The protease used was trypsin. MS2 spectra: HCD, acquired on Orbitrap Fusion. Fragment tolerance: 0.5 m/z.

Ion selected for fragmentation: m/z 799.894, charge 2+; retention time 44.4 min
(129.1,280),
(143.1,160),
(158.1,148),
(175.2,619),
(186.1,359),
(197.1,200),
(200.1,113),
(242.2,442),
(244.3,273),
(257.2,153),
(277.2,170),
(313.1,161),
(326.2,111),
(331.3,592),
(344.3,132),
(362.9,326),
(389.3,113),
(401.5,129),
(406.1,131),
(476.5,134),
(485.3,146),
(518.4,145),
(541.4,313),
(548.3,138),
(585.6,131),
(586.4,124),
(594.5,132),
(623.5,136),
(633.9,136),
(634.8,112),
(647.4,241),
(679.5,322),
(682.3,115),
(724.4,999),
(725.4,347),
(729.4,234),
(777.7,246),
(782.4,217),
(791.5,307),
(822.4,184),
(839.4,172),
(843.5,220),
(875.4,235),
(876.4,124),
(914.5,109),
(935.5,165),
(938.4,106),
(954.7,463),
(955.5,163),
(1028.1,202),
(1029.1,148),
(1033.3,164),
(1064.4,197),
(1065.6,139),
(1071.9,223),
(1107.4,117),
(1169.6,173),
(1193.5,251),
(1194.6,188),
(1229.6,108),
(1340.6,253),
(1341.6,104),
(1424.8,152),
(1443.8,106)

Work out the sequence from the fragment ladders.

Taking the precursor at m/z 799.894 with its charge of 2+, we get a neutral mass of 1597.773 Da.

y-ion series, C-terminus onward, starting at 19.018 (water plus a proton):
y1 175.2: +156.2 = R
y2 331.3: +156.1 = R
y4 623.5: +292.2 = a gap that could be E + Y
y5 724.4: +100.9 = T
y6 839.4: +115.0 = D
Remainder from the last y ion to MH+: 759.4 = an unassigned stretch

We read the b series from the N-terminus, starting from a proton (1.007):
b2 143.1: +142.1 = perhaps A + A
b3 242.2: +99.1 = V
b4 389.3: +147.1 = F
b5 518.4: +129.1 = E
b6 647.4: +129.0 = E
b8 875.4: +228.0 = a gap that could be D + L/I, or E + V, or M + P, or N + N
b? 1424.8: +549.4 = an unassigned stretch
What is left from the last b ion to MH+ less water: 156.0 = R

The complement of y 839.4 lies 113.0 from b 647.4: L/I

That gives {142.1}VFEELDT{292.2}RR; these steps do not settle the rest. L stands for leucine or isoleucine, which have the same mass.

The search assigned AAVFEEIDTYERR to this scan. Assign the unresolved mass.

142.1 Da is AA, whose residues add up to 142.074.
292.2 Da is YE, whose residues add up to 292.106.
Total: 1597.774 Da calculated, 1597.773 Da from the precursor.

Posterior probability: 0.99
Fragment ions:
* 175.2 = y1
* 331.3 = y2
* 623.5 = y4
* 724.4 = y5
* 839.4 = y6
* 541.4 = y8(2+)
* 679.5 = y10(2+)
* 143.1 = b2
* 242.2 = b3
* 389.3 = b4
* 518.4 = b5
* 647.4 = b6
* 875.4 = b8
* 1424.8 = b12
* 158.1 = y1-17
* 822.4 = y6-17
* 935.5 = y7-17
* 1193.5 = y9-17
* 725.4 = y5 isotope
* 876.4 = b8 isotope
* 1194.6 = y9-17 isotope